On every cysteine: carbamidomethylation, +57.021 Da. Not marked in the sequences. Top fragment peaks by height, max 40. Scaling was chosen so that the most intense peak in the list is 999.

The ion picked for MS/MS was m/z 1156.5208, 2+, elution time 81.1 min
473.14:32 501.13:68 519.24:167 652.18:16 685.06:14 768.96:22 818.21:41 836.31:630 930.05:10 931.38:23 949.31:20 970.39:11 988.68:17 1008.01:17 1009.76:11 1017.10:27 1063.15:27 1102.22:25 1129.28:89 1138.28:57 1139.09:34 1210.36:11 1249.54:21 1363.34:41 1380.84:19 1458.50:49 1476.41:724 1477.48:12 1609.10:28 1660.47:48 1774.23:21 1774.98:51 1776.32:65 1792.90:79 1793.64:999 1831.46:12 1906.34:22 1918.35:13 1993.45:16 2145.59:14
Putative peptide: GGGFSIPSGGGGGGGFNIPSGGGSGGGGF - 90%
Modifications: none
Chemical formula: C99H142N30O35
Share of listed intensity explained: 78%
Bond coverage: 6 of 28
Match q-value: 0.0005
Species: Nephila pilipes
Peptide ends: one end was not made by the enzyme
Fragment ions: 1793.64 y23 | 1476.41 b18 | 836.31 y11 | 519.24 b6 | 501.13 b6-H2O | 1458.50 b18-H2O | 1660.47 b20 | 818.21 y11-H2O | 1063.15 y13 | 1102.22 b15 | 949.31 y12 | 652.18 y9 | 970.39 b13-H2O

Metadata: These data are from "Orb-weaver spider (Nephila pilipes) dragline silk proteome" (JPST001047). Species of origin: Nephila pilipes. Experimental condition: material: dragline silk. The sample was digested using trypsin. The measurements were made on LTQ Orbitrap. Fragment masses are of low resolution, good to about 0.5 m/z.